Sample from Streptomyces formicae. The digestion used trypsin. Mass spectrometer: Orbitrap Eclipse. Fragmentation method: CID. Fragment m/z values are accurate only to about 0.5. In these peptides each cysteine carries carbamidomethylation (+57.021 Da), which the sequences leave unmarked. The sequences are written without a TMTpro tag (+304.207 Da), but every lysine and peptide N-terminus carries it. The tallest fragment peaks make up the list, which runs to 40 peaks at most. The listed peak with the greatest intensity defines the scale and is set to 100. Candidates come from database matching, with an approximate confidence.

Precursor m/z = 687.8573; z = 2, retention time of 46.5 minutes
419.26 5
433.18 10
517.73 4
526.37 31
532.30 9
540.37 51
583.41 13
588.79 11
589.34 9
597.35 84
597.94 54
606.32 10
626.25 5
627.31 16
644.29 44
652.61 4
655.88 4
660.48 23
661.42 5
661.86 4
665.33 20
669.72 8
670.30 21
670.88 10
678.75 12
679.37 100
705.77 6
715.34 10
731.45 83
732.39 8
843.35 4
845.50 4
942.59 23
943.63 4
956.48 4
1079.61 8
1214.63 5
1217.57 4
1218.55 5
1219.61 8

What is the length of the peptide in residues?
It contains 10 residues.

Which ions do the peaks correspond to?
419.26  b1
433.18  y3
532.30  b2
540.37  b8(2+)
589.34  b3
597.35  b9(2+)
626.25  y5-H2O
627.31  y5-NH3
644.29  y5
660.48  b4
661.42  b4+i
678.75  parent-H2O(2+)
715.34  y6
731.45  b5
732.39  b5+i
843.35  y8
942.59  b7
943.63  b7+i
956.48  y9
1079.61  b8

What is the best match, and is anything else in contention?
  NIGAAPNHNY, probability 99%

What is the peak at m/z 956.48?
m/z 956.48 corresponds to y9, i.e. the last 9 residues (IGAAPNHNY), charge 1+.

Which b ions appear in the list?
b1, b2, b3, b4, b5, b7, b8 and b9.